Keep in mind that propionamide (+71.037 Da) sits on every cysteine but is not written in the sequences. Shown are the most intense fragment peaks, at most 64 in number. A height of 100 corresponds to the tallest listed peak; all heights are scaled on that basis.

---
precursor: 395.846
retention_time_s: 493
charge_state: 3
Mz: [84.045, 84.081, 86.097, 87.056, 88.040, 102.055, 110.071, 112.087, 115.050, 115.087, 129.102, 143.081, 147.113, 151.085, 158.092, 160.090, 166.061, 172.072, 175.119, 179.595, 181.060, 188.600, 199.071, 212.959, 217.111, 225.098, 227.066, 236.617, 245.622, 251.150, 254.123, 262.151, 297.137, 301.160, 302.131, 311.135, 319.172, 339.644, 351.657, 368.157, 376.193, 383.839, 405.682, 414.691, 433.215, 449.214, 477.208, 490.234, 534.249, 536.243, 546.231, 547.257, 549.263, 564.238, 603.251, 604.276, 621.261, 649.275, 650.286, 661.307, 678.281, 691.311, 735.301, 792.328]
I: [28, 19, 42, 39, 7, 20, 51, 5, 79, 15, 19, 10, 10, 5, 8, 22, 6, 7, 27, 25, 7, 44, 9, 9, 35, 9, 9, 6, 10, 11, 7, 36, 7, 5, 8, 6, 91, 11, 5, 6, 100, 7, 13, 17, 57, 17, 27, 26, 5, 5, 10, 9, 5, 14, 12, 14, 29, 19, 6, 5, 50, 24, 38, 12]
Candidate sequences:
  EDIHSGGGGGGSR: 99%
Mods: none
Formula: C45H72N18O20
Calculated mass: 1184.5170 Da
Matched intensity: 83%
Cleavages seen: 10 of 12
Neutral mass: 1184.516 Da
Residues whose order the peaks leave open: E1-I3
Interpreted peaks: 84.045 -> immonium E-H2O, 86.097 -> immonium L/I, 87.056 -> int GG-CO, 88.040 -> immonium D, 102.055 -> a1, 110.071 -> immonium H, 112.087 -> immonium R-NH3, 115.050 -> int GG, 151.085 -> y3-H2O++, 158.092 -> y1-NH3, 160.090 -> y3++, 172.072 -> int GGG, 175.119 -> y1, 179.595 -> y4-H2O++, 188.600 -> y4++, 217.111 -> y5++, 225.098 -> int HS, 227.066 -> b2-H2O, 236.617 -> y6-H2O++, 245.622 -> y6++, 251.150 -> int IH, 262.151 -> y2, 301.160 -> y3-H2O, 311.135 -> b6-H2O++, 319.172 -> y3, 339.644 -> b7-H2O++, 368.157 -> b8-H2O++, 376.193 -> y4, 405.682 -> y10-H2O++, 414.691 -> y10++, 433.215 -> y5, 477.208 -> b4-H2O, 490.234 -> y6, 547.257 -> y7, 564.238 -> b5-H2O, 604.276 -> y8, 621.261 -> b6-H2O, 678.281 -> b7-H2O, 691.311 -> y9, 735.301 -> b8-H2O, 792.328 -> b9-H2O

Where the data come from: Source organism: Bos taurus. Recorded for this sample: strain: German Holstein; material: kidney cortex and medulla; medium: total mixed ration, 15% crude protein. Cleavage enzyme: trypsin. Acquired on Q Exactive HF.